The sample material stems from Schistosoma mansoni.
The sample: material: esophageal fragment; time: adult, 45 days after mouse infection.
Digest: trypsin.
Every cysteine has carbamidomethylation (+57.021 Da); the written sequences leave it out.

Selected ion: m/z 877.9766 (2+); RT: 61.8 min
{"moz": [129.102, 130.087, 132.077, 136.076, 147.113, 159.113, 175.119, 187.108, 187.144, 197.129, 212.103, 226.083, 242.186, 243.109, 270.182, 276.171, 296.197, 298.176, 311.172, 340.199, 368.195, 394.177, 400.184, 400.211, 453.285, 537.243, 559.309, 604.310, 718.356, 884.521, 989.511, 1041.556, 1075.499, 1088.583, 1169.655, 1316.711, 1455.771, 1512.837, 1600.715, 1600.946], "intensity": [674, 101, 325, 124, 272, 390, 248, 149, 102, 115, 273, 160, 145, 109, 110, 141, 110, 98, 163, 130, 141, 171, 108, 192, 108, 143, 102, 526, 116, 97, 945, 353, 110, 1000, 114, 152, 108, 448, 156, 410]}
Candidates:
1. SVLGPNVVGTLNPLCSK, confident, 99%
Modifications: only the fixed ones
Chemical formula: C76H131N21O24S
Calculated monoisotopic mass: 1753.9397 Da
Cleavages seen: 8 of 16
Residues whose order the peaks leave open: S1-V2, G4-V7, G9-L11, P13-L14, C15-S16
Peak assignments: y10 (1088.583), y9 (989.511), y1-H2O (129.102), y5 (604.310), a2 (159.113), int. PN (212.103), y1 (147.113), y3 (394.177), int. PNV (311.172), b2 (187.108), int. GPNV (368.195), y6 (718.356), int. VLG (270.182), y14 (1455.771), y1-NH3 (130.087)